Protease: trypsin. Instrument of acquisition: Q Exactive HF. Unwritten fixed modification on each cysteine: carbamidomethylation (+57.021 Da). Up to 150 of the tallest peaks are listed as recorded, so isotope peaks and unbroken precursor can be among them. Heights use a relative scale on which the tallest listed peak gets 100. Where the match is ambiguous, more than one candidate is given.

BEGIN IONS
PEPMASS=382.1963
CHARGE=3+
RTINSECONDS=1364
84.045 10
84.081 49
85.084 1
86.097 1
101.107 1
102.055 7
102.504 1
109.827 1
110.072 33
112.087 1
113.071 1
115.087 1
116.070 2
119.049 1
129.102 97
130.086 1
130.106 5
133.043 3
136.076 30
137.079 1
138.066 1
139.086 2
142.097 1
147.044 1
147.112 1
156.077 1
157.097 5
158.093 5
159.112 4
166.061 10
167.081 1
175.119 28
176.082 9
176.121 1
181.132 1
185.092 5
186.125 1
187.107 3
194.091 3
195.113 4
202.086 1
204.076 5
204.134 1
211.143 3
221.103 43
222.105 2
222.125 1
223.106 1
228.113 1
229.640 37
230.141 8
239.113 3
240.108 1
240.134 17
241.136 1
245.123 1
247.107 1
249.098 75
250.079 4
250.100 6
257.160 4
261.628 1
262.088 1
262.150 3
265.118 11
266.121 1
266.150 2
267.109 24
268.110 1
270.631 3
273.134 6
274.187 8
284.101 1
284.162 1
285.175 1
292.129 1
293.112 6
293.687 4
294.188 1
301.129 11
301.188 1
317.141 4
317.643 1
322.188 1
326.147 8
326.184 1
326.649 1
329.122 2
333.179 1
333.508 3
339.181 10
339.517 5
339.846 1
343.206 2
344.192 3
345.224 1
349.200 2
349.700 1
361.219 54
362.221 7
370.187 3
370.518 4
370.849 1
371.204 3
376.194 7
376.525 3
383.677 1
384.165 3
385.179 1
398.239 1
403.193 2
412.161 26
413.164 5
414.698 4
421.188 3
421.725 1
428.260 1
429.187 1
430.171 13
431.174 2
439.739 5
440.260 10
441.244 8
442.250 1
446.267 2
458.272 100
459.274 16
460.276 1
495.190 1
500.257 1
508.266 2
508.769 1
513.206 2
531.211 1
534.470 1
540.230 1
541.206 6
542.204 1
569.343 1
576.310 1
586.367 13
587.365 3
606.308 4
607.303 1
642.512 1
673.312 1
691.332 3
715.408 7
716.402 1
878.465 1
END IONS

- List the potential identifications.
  {"EHYEKPSVR": "99%"}

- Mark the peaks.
  y1 (175.119) | y2 (274.187) | y3 (361.219) | y4 (458.272) | y4(2+) (229.640) | y5 (586.367) | y5(2+) (293.687) | y6 (715.408) | y7 (878.465) | y7(2+) (439.739) | y8(2+) (508.266) | y8(3+) (339.181) | b2 (267.109) | b3 (430.171) | y1-17 (158.093) | y2-17 (257.160) | y3-18 (343.206) | y3-17 (344.192) | y4-18 (440.260) | y4-17 (441.244) | y5-17 (569.343) | y5-17(2+) (285.175) | y6-18(2+) (349.200) | b2-18 (249.098) | b3-18 (412.161) | b4-18 (541.206) | a1 (102.055) | a2 (239.113) | precursor-18(3+) (376.194) | internal PS-28 (157.097) | internal SV-28 (159.112) | internal PS-18 (167.081) | internal PS (185.092) | internal SV (187.107) | internal YE-28 (265.118) | internal PSV-18 (266.150) | internal HY-28 (273.134) | internal PSV (284.162) | internal YE (293.112) | internal HY (301.129) | imm E-18 (84.045) | imm K-17 (84.081) | imm K (101.107) | imm H (110.072) | imm R-17 (112.087) | imm Y (136.076) | imm K-17 13C (85.084) | imm Y 13C (137.079) | y1 13C (176.121) | y4(2+) 13C (230.141) | b2-18 13C (250.100) | internal YE-28 13C (266.121) | b2 13C (268.110) | y5(2+) 13C (294.188) | y8(3+) 13C (339.517) | y6-18(2+) 13C (349.700) | y3 13C (362.221) | precursor-18(3+) 13C (376.525) | b3-18 13C (413.164) | b3 13C (431.174) | y4-17 13C (442.250) | y4 13C (459.274) | y4 13C2 (460.276) | y8(2+) 13C (508.769) | b4-18 13C (542.204) | y5 13C (587.365)